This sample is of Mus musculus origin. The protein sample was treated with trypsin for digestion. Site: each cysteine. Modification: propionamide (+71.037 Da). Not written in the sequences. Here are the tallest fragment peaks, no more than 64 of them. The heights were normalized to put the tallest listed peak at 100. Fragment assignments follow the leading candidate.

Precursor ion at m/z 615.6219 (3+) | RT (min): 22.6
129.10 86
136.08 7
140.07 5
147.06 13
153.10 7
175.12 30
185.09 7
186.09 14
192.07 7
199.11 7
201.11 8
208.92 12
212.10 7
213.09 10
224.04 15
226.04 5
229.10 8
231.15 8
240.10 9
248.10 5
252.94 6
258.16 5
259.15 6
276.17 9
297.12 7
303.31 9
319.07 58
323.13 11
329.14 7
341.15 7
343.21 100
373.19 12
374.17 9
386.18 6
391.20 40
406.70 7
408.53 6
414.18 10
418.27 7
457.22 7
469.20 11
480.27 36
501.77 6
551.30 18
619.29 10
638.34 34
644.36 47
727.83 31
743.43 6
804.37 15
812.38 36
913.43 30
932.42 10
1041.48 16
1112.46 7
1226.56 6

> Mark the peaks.
m/z 175.12: y1
m/z 185.09: internal DP-CO
m/z 186.09: internal GQ
m/z 201.11: internal PM-CO
m/z 213.09: internal DP
m/z 229.10: internal PM
m/z 258.16: b2-H2O
m/z 259.15: b2-NH3
m/z 276.17: b2
m/z 343.21: y3
m/z 373.19: b3-H2O
m/z 374.17: b3-NH3
m/z 391.20: b3
m/z 406.70: y7(2+)
m/z 414.18: internal PMGQ
m/z 457.22: y8(2+)
m/z 480.27: y4
m/z 551.30: y5
m/z 619.29: b5
m/z 638.34: y6
m/z 727.83: y13(2+)
m/z 804.37: b7
m/z 812.38: y7
m/z 913.43: y8
m/z 932.42: b8
m/z 1041.48: y9
m/z 1226.56: y11

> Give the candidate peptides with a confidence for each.
KFDPMGQQTCSAHPAR (confidence 99%)

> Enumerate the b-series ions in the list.
b2, b3, b5, b7 and b8.

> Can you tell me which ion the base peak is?
That peak, m/z 343.21, is y3: the last 3 residues (PAR), charge 1+.